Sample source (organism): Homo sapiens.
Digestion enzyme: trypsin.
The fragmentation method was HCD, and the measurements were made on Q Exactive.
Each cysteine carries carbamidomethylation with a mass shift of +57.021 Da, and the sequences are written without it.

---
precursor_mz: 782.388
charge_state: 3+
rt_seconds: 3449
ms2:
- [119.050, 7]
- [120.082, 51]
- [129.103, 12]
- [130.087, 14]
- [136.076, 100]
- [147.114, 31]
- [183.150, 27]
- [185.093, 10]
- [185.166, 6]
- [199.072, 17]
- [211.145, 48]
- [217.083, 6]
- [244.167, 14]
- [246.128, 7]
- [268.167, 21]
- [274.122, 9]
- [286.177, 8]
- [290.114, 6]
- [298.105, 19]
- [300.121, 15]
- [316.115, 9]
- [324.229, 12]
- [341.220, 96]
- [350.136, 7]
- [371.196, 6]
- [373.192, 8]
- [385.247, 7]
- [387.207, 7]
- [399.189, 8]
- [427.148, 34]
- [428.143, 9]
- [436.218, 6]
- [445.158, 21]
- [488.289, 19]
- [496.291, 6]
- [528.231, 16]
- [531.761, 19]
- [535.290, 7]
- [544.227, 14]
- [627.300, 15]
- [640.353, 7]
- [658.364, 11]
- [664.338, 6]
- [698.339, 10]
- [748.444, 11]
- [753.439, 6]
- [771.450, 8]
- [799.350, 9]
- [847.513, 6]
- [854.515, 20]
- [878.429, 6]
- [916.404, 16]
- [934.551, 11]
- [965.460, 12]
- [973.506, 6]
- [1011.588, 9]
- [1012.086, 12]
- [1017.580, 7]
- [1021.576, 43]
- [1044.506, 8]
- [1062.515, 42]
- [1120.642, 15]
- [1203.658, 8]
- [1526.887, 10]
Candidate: ATLVCLISDFYPSDVEVAW(+31.99)K
How sure: 85%
Could also be: anything else (15%)
Theoretical neutral mass: 2344.1297 Da
Peak assignments:
120.082  immonium F
129.103  y1-H2O
130.087  y1-NH3
136.076  immonium Y
147.114  y1
268.167  b3-H2O
286.177  b3
300.121  internal PSD
350.136  internal SDF
373.192  internal LVC
385.247  b4
387.207  internal CLI
399.189  internal PSDV
436.218  y3
528.231  internal PSDVE
531.761  y9++
535.290  y4
627.300  internal PSDVEV
640.353  b6-H2O
658.364  b6
664.338  y5
753.439  b7-H2O
771.450  b7
878.429  y7
965.460  y8
973.506  b9
1044.506  y9-H2O
1062.515  y9